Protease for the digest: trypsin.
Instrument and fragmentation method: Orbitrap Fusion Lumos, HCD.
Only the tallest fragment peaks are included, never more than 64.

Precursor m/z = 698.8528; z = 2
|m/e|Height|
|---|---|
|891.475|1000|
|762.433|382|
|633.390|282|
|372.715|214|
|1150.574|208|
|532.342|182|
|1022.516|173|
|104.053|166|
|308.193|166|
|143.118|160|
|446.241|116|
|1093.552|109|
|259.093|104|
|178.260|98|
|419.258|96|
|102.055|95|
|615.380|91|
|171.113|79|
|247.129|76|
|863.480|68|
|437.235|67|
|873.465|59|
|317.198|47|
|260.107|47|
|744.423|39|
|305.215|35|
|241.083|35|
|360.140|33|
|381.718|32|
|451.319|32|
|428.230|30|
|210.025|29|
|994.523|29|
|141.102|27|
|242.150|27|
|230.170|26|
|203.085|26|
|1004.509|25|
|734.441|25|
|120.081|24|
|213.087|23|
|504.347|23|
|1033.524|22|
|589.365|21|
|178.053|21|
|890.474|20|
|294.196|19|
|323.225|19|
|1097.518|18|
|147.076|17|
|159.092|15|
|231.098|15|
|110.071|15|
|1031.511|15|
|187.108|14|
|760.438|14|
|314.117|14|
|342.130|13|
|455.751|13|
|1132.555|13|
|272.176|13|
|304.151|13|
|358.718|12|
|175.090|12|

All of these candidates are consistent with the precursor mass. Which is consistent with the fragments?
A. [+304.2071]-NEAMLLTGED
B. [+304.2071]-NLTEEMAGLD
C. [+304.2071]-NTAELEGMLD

Chosen: B ([+304.2071]-NLTEEMAGLD). Matched b and y ions by option: 1 for A, 10 for B and 3 for C.

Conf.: confident
Explained peaks:
ion	m/z
Imm-E	102.055
Imm-M	104.053
GL-CO internal	143.118
GL internal	171.113
MA-CO internal	175.090
MA internal	203.085
TE-H2O internal	213.087
TE internal	231.098
EE-H2O internal	241.083
AGL internal	242.150
y2	247.129
EE internal	259.093
MAG internal	260.107
y3	304.151
cleaved tag	305.215
TEE-H2O internal	342.130
TEE internal	360.140
b1	419.258
a2	504.347
b2	532.342
b3-H2O	615.380
b3	633.390
a4	734.441
b4-H2O	744.423
b4	762.433
a5	863.480
b5-H2O	873.465
b5	891.475
a6	994.523
b6-H2O	1004.509
b6	1022.516
b7	1093.552
b8-H2O	1132.555
b8	1150.574